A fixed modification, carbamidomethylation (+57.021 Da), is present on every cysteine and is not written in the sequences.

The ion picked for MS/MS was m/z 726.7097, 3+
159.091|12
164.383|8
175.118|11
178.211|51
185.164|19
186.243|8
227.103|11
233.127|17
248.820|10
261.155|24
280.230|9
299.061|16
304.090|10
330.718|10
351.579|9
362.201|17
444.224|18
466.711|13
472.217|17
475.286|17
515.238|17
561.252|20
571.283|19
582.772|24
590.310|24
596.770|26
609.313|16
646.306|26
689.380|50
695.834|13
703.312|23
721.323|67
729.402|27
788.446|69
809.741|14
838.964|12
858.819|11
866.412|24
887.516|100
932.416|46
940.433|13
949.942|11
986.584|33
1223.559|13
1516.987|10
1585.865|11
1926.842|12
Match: GPHTADAAPGGPYVVVVDLTGGK (prob. 99%)
Mods: none
Elemental formula: C97H152N26O31
Monoisotopic mass: 2177.1117 Da
Share of listed intensity explained: 61%
Bond coverage: 11 of 22
Measured neutral mass: 2177.107 Da
Labelled peaks: y3+ (261.155), y4+ (362.201), y5+ (475.286), y6+ (590.310), y7+ (689.380), y8+ (788.446), y9+ (887.516), y10+ (986.584), y15++ (729.402), b8+ (721.323), b11+ (932.416), b11++ (466.711), b12++ (515.238), b13++ (596.770), b14++ (646.306), b15++ (695.834), b8-H2O+ (703.312), int(PGGPY) (472.217), int(PGGPYV) (571.283)

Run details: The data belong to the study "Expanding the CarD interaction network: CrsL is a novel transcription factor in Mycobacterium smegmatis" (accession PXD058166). This one is from Mycolicibacterium smegmatis. FLAG pull-downs were used to find interaction partners of the essential transcription factor CarD and of ApeB in Mycobacterium smegmatis. Eluates from CarD-FLAG, ApeB-FLAG and untagged wild-type strains were analysed at exponential and stationary growth phase, one run each. Conditions of this sample: material: cells; genotype: ApeB-FLAG; treatment: anhydrotetracycline induction; dose: 10 ng/mL anhydrotetracycline; time: stationary phase (24 h); medium: Middlebrook 7H9 with 0.2% glycerol and 0.05% Tween 80; extract: anti-FLAG immunoprecipitation eluate. Digestion of the proteins employed trypsin. The spectra come from Orbitrap Fusion Lumos, and fragmentation was by HCD.